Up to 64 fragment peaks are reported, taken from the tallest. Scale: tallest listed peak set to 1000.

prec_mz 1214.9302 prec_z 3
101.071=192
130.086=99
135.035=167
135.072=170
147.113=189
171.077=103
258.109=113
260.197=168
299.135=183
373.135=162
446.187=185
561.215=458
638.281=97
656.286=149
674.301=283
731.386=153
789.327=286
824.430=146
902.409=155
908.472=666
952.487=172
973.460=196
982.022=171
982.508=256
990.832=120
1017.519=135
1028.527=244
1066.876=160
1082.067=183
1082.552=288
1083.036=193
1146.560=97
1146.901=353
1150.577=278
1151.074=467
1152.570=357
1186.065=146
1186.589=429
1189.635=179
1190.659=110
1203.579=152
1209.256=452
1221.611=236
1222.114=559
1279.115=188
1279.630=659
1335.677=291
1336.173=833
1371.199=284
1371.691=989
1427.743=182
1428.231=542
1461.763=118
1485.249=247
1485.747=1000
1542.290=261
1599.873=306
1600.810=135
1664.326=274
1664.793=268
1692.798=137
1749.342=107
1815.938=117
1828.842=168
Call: STQEDIDLALDAAHEAFPAWSNASATERSNALLK
Assignment confidence: near certain
Competing matches: none in contention
Modified residues: none
Formula: C157H244N44O56
Error: +2.5 ppm
Bonds covered: 18 of 33
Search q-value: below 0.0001
Source protein: Aldehyde Dehydrogenase (Celly_1449, F0RIE5)
Location: 47-80
Observed mass: 3641.769 Da
Order not fixed by the main ion series: S1-E4, P18-A19, S21-A23, S24-L32
Peak identities: y1 (147.113) | y2 (260.197) | y11 (1189.635) | y14 (1461.763) | y14^2 (731.386) | y15^2 (824.430) | y17 (1815.938) | y17^2 (908.472) | y18^2 (982.022) | y19^2 (1017.519) | y20^2 (1082.067) | y21^2 (1150.577) | y23^2 (1221.611) | y24^2 (1279.115) | y25^2 (1335.677) | y26^2 (1371.199) | y27^2 (1427.743) | y28^2 (1485.249) | b4 (446.187) | b5 (561.215) | b6 (674.301) | b7 (789.327) | b8 (902.409) | b9 (973.460) | y1-NH3 (130.086) | b2-H2O (171.077) | b3-H2O (299.135) | b6-H2O (656.286) | p-NH3^3 (1209.256) | internal-DAA (258.109) | internal-QED (373.135) | imm Q (101.071) | y21^2 13C (1151.074) | y23^2 13C (1222.114) | y25^2 13C (1336.173)

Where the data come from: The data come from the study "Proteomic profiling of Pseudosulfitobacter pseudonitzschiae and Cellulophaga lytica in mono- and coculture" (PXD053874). Species in the dataset: Cellulophaga lytica and Pseudosulfitobacter pseudonitzschiae. The sample: material: cells from agar colonies; medium: RMAR agar (1.2% agar). Enzymatic digestion was performed using trypsin. Instrument: Orbitrap Exploris 480 (fragmentation by HCD).